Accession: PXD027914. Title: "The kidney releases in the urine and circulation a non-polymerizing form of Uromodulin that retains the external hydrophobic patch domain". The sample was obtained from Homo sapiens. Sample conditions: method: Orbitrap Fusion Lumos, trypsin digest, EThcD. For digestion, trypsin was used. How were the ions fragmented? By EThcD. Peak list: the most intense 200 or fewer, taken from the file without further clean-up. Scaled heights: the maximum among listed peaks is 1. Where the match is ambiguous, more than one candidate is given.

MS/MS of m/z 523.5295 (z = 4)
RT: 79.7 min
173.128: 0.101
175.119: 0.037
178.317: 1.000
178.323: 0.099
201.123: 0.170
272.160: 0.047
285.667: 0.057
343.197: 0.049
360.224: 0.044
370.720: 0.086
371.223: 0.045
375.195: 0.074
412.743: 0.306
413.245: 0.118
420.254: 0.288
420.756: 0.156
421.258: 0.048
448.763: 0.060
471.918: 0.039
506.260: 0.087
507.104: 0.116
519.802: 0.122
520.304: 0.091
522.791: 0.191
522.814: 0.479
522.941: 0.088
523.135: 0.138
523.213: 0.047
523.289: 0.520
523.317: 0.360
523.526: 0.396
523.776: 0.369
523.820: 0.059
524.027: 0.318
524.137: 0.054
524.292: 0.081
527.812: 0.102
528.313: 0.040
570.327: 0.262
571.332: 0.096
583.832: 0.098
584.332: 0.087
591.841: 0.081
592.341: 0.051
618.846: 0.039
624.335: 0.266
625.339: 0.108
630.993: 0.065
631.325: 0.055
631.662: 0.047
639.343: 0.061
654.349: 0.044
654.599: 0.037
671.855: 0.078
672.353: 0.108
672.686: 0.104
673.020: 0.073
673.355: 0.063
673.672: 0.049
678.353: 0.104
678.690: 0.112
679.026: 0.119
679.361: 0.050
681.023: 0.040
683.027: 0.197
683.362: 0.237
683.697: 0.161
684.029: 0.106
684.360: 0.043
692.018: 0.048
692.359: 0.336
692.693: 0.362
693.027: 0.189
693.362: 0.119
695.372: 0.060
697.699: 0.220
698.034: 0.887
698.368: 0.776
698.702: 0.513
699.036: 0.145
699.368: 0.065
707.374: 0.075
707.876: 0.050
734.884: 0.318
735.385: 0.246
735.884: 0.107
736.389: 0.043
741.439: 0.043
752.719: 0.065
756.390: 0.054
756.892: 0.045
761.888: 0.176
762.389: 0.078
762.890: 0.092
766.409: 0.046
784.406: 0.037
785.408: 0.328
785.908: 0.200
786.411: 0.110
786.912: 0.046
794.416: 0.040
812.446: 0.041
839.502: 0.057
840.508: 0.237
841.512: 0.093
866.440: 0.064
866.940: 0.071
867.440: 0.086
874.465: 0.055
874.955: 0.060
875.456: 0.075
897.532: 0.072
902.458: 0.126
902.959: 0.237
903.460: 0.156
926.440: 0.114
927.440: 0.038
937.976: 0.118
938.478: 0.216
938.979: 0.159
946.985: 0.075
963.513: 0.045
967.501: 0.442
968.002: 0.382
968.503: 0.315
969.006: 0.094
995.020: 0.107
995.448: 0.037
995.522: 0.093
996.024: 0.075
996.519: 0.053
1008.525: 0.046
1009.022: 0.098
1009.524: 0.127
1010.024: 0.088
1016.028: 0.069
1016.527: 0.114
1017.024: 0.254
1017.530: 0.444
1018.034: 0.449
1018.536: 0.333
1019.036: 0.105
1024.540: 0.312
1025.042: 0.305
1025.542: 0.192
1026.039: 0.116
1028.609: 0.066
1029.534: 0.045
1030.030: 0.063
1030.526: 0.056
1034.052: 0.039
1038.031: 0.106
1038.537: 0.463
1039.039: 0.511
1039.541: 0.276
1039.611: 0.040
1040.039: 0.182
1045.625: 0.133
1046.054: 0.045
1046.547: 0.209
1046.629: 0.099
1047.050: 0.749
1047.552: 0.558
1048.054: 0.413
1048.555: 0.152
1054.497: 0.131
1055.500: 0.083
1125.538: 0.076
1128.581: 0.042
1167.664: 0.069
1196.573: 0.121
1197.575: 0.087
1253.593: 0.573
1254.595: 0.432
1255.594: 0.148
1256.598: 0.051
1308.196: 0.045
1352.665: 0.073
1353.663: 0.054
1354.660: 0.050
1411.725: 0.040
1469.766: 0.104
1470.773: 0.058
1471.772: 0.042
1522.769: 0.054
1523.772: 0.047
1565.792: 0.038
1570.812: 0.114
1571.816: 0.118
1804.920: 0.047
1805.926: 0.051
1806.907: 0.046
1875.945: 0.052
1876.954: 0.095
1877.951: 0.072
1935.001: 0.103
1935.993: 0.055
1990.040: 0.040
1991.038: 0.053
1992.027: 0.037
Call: SLAAYTAAC(cam)QAAGVAVKPWR (fairly confident)
Chemical formula: C93H147N27O26S; Error: +7.5 ppm; Backbone bonds with an ion: 16 of 19; Source protein: IgGFc-binding protein (FCGBP, Q9Y6R7); Protein positions: 5093-5112; Protein's organism: Homo sapiens; Measured neutral mass: 2090.089 Da; Residues the ladder does not order: S1-L2, A15-V16, K17-P18
Annotated peaks:
173.128: a2+
175.119: y1+
201.123: b2+
272.160: b3+
285.667: z4++
343.197: b4+
360.224: c4+
370.720: z6++
371.223: z6++ M+1
420.254: z7++
420.756: z7++ M+1
421.258: z7++ M+2
448.763: z8++
471.918: y13+++
506.260: b5+
519.802: z10++
520.304: z10++ M+1
523.526: prec++++
523.776: prec++++ M+1
524.027: prec++++ M+2
527.812: y10++
528.313: y10++ M+1
570.327: z4+
571.332: z4+H+
583.832: z11++
584.332: z11++ M+1
591.841: y11++
592.341: y11++ M+1
624.335: c6+
625.339: c6+ M+1
630.993: y18+++
631.325: y18+++ M+1
631.662: y18+++ M+2
671.855: y12++
672.353: y12++ M+1
697.699: prec+++
707.374: y13++
707.876: y13++ M+1
734.884: z14++
735.385: z14++ M+1
735.884: z14++ M+2
736.389: z14++ M+3
741.439: z6+H+
766.409: c8+
784.406: y15-H2O++
785.408: z15++
785.908: z15++ M+1
786.411: z15++ M+2
786.912: z15++ M+3
839.502: z7+
840.508: z7+H+
841.512: z7+H+ M+1
866.440: y16-NH3++
866.940: y16-NH3++ M+1
867.440: y16-NH3++ M+2
874.465: c18++
874.955: y16++
875.456: y16++ M+1
897.532: z8+H+
902.458: z17++
902.959: z17++ M+1
903.460: z17++ M+2
926.440: c9+
927.440: c9+ M+1
937.976: z18++
938.478: z18++ M+1
938.979: z18++ M+2
967.501: c19++
968.002: c19++ M+1
968.503: c19++ M+2
969.006: c19++ M+3
1039.611: z10+H+
1054.497: c10+
1055.500: c10+ M+1
1125.538: c11+
1167.664: z11+H+
1196.573: c12+
1197.575: c12+ M+1
1253.593: c13+
1254.595: c13+ M+1
1255.594: c13+ M+2
1256.598: c13+ M+3
1352.665: c14+
1353.663: c14+ M+1
1354.660: c14+ M+2
1469.766: z14+H+
1470.773: z14+H+ M+1
1471.772: z14+H+ M+2
1522.769: c16+
1523.772: c16+ M+1
1570.812: z15+H+
1571.816: z15+H+ M+1
1804.920: z17+H+
1805.926: z17+H+ M+1
1875.945: z18+H+
1876.954: z18+H+ M+1
1877.951: z18+H+ M+2